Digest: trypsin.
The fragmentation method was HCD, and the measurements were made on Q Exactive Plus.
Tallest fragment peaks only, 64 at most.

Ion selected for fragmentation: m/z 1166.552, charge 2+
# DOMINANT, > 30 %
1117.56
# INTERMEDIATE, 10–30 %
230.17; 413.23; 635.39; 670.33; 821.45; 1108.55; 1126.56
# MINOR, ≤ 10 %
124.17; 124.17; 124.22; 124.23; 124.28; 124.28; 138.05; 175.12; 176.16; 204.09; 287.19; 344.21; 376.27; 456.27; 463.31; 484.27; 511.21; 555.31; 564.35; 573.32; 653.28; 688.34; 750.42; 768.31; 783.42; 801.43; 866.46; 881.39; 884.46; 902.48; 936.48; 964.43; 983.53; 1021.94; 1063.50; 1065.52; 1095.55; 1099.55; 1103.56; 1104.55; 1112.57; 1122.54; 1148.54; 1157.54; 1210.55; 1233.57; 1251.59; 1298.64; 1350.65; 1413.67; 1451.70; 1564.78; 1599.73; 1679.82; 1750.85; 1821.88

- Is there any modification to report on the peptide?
  Yes, the peptide has a TMT 6/10/11-plex tag on the N-terminus, phosphorylation on S3 and a TMT 6/10/11-plex tag on K19.

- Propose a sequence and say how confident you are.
  (tmt)-GGS(ph)AADLTVEGEDADATSK(tmt) (confidence 0.99)

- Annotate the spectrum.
  whole tag (230.17) | b1 (287.19) | b2 (344.21) | y1 (376.27) | b3-H3PO4 (413.23) | y2 (463.31) | b4-H3PO4 (484.27) | b3 (511.21) | b5-H3PO4 (555.31) | y3 (564.35) | y4 (635.39) | b5 (653.28) | b6-H3PO4 (670.33) | y5 (750.42) | b6 (768.31) | b7-H3PO4 (783.42) | y6 (821.45) | b7 (881.39) | b8-H3PO4 (884.46) | y7 (936.48) | b8-H2O (964.43) | b9-H3PO4 (983.53) | b9-H2O (1063.50) | y8 (1065.52) | b10-H3PO4 (1112.57) | precursor-H3PO4 2+ (1117.56) | y9 (1122.54) | precursor-H2O 2+ (1157.54) | b10 (1210.55) | y10-H2O (1233.57) | y10 (1251.59) | b12-H3PO4 (1298.64) | y11 (1350.65) | b13-H3PO4 (1413.67) | y12 (1451.70) | y13 (1564.78) | b15-H3PO4 (1599.73) | y14 (1679.82) | y15 (1750.85) | y16 (1821.88)

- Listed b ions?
  b1, b2, b3, b5, b6, b7 and b10.